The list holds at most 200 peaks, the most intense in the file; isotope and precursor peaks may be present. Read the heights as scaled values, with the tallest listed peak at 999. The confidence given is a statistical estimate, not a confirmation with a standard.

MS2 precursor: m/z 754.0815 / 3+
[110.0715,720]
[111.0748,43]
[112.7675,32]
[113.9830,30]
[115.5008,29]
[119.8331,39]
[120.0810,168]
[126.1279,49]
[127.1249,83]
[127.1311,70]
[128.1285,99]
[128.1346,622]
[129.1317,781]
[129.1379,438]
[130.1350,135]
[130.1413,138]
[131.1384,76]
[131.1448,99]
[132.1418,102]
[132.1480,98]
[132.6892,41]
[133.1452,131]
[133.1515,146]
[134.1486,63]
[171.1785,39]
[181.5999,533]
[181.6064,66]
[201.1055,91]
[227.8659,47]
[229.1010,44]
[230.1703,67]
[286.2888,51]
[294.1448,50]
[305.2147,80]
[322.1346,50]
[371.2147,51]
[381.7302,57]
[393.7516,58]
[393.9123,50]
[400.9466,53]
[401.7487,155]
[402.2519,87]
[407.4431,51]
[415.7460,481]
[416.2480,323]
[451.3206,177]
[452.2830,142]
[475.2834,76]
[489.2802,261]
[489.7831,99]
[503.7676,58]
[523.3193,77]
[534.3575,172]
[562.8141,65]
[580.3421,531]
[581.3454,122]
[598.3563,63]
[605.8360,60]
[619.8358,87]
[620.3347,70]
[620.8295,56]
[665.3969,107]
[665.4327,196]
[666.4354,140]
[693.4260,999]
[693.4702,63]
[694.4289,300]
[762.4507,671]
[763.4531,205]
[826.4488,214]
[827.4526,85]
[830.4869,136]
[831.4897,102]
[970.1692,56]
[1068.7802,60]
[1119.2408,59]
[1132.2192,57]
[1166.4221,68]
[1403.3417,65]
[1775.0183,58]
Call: [TMTpro]-FAGLHFFNPVPMM[Oxidation]K[TMTpro]
Confidence: 95%
Modified residues: a TMTpro tag on the N-terminus, oxidation on M13 and a TMTpro tag on K14; Elemental formula: C95[13C]14H164N20[15N]4O23S2; Monoisotopic mass: 2259.2194 Da; Error: +1.5 ppm; Cleavages seen: 11 of 13; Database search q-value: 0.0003; From protein: Hydroxyacyl-coenzyme A dehydrogenase, mitochondrial (Hadh, Q61425); Position in protein: 166-179; Organism: Mus musculus; Measured neutral mass: 2259.223 Da; Order taken from the database: P9-V10, P11-M12
Matched peaks: {"451.3206": "y1", "598.3563": "y2", "826.4488": "y4", "452.2830": "b1", "523.3193": "b2", "580.3421": "b3", "693.4260": "b4", "830.4869": "b5", "415.7460": "b5++", "489.2802": "b6++", "562.8141": "b7++", "619.8358": "b8++", "534.3575": "y2-CH4SO", "665.3969": "y3-CH4SO", "762.4507": "y4-CH4SO", "665.4327": "a4", "201.1055": "int. PM-CO", "229.1010": "int. PM", "110.0715": "imm(H)", "120.0810": "imm(F)", "305.2147": "intact tag", "126.1279": "tag reporter", "127.1249": "tag reporter", "127.1311": "tag reporter", "128.1285": "tag reporter", "128.1346": "tag reporter", "129.1317": "tag reporter", "129.1379": "tag reporter", "130.1350": "tag reporter", "130.1413": "tag reporter", "131.1384": "tag reporter", "131.1448": "tag reporter", "132.1418": "tag reporter", "132.1480": "tag reporter", "133.1452": "tag reporter", "133.1515": "tag reporter", "134.1486": "tag reporter", "111.0748": "imm(H) 13C", "416.2480": "b5++ 13C", "489.7831": "b6++ 13C", "581.3454": "b3 13C", "620.3347": "b8++ 13C", "666.4354": "a4 13C", "694.4289": "b4 13C", "763.4531": "y4-CH4SO 13C", "827.4526": "y4 13C", "831.4897": "b5 13C"}

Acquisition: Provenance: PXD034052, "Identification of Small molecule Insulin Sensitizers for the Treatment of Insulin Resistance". Organism of origin: Mus musculus. The sample: multiplex: pooled TMTpro-16plex channels of mixed experimental conditions. Protease for the digest: trypsin. Spectra were recorded on Orbitrap Eclipse using HCD fragmentation.